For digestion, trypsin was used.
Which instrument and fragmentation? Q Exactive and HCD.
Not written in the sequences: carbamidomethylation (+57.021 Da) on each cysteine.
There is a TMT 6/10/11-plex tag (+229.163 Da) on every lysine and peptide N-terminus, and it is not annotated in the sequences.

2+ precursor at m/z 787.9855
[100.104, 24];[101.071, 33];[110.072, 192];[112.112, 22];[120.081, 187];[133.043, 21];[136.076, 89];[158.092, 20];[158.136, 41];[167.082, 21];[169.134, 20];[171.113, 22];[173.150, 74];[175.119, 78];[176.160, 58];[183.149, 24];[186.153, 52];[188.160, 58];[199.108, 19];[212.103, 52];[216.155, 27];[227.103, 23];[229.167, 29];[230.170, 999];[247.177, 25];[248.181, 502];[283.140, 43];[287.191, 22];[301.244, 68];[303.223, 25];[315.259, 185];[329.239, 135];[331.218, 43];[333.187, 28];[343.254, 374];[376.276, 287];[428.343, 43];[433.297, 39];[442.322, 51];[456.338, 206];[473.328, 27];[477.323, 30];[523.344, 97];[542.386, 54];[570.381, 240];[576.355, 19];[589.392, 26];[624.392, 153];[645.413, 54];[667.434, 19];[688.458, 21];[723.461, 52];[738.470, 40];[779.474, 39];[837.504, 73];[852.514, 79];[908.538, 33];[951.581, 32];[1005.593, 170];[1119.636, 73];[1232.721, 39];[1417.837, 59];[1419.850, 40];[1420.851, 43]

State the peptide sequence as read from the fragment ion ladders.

Precursor at m/z 787.9855 and 2+, hence neutral mass 1573.956 Da.

We read the y series from the C-terminus, starting from water plus a proton (19.018):
y1 376.276: +357.258 = K(+229.16)
y2 523.344: +147.068 = F
y3 624.392: +101.048 = T
y4 723.461: +99.069 = V
y5 837.504: +114.043 = N
y6 908.538: +71.034 = A
y7 1005.593: +97.055 = P
y8 1119.636: +114.043 = N
y9 1232.721: +113.085 = L/I
Remainder from the last y ion to MH+: 342.24 = L/I with the terminal +229.16

The b series goes from the N-terminus, and its starting value is a proton (1.007):
b1 343.254: +342.247 = L/I with the terminal +229.16
b2 456.338: +113.084 = L/I
b3 570.381: +114.043 = N
b4 667.434: +97.053 = P
b5 738.470: +71.036 = A
b6 852.514: +114.044 = N
b7 951.581: +99.067 = V
MH+ minus water minus the last b ion: 605.37 = an unread stretch

For the matched peptide, LINPANVTFK, the calculated mass is 1573.960 Da. The ladders do not distinguish L from I.

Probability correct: 0.99
Assigned peaks: 376.276 [y1 +K], 523.344 [y2 +F], 624.392 [y3 +T], 723.461 [y4 +V], 837.504 [y5 +N], 908.538 [y6 +A], 1005.593 [y7 +P], 1119.636 [y8 +N], 1232.721 [y9 +I], 343.254 [b1 +L], 456.338 [b2 +I], 570.381 [b3 +N], 667.434 [b4 +P], 738.470 [b5 +A], 852.514 [b6 +N], 951.581 [b7 +V], 315.259 [a1], 428.343 [a2], 542.386 [a3], 779.474 [precursor-NH3++], 212.103 [int. NP], 283.140 [int. NPA], 120.081 [imm. F], 230.170 [intact tag]